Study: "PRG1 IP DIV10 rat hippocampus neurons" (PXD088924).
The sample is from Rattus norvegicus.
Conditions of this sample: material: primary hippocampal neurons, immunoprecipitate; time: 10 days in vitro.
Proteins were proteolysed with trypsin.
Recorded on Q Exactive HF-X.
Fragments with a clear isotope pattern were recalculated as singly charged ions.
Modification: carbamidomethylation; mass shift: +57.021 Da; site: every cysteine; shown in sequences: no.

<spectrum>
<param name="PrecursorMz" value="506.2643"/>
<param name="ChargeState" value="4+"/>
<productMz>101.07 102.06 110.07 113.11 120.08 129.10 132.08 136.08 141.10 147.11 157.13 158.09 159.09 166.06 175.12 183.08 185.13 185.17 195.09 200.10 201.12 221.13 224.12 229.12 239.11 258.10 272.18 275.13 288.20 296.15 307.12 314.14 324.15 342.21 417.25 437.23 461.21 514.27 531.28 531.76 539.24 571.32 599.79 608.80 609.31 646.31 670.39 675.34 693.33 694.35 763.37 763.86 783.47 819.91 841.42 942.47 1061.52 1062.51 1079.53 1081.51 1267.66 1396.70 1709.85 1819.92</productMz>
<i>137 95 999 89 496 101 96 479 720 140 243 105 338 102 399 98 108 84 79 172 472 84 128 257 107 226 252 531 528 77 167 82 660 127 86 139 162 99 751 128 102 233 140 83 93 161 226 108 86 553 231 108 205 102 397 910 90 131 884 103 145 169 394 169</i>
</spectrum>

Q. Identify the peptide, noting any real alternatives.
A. {"IAQALEELRSQHDEQVR": 0.99}

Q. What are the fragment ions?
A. 175.12 y1, 531.28 y4, 646.31 y5, 1267.66 y10, 1396.70 y11, 763.37 y12²⁺, 819.91 y13²⁺, 1709.85 y14, 185.13 b2, 158.09 y1-NH3, 514.27 y4-NH3, 1819.92 y15-H2O, 157.13 a2, 101.07 imm. Q, 102.06 imm. E, 110.07 imm. H

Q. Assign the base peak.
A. m/z 110.07 corresponds to imm. H, i.e. the immonium ion of histidine.

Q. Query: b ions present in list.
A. b2.

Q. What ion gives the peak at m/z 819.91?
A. The ion observed at m/z 819.91 is y13²⁺. It represents the last 13 residues (LEELRSQHDEQVR), charge 2+.